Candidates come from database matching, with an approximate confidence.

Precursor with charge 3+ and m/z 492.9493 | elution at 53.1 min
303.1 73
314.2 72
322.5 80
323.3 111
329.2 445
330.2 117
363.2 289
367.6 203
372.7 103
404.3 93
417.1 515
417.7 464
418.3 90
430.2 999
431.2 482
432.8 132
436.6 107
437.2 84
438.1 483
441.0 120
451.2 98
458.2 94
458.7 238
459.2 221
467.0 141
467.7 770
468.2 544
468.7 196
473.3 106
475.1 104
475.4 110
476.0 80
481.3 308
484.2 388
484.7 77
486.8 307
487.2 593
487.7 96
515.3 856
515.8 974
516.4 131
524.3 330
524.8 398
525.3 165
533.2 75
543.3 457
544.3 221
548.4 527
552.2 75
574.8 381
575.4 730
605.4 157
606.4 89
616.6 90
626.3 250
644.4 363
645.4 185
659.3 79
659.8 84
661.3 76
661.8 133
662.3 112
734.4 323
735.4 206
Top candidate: [+304.2071]-QTAEVTLTPGR
Estimated confidence: very high
Mods: a TMTpro tag on the N-terminus
Matched intensity: 35%
Bonds covered: 6 of 10
Protein match: Glycosyl hydrolase (KY5_7052c, A0A291QJS6)
Residues: 119-129
Organism: Streptomyces formicae
Fragment annotation:
- y3, 329.2
- y4, 430.2
- y5, 543.3
- y6, 644.4
- y6^2, 322.5
- y8^2, 436.6
- b3, 605.4
- b4, 734.4
- b5^2, 417.1
- b6^2, 467.7
- b7^2, 524.8
- b8^2, 574.8
- prec-H2O^3, 487.2
- y5+i, 544.3
- y6+i, 645.4

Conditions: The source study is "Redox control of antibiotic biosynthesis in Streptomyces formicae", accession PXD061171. Derived from Streptomyces formicae. The sample: material: whole-cell biomass; medium: SFM agar; time: 5 days growth. The peptides come from proteins digested with trypsin. Spectra were recorded on Orbitrap Eclipse using CID fragmentation. MS2 resolution: low (0.5 m/z tolerance).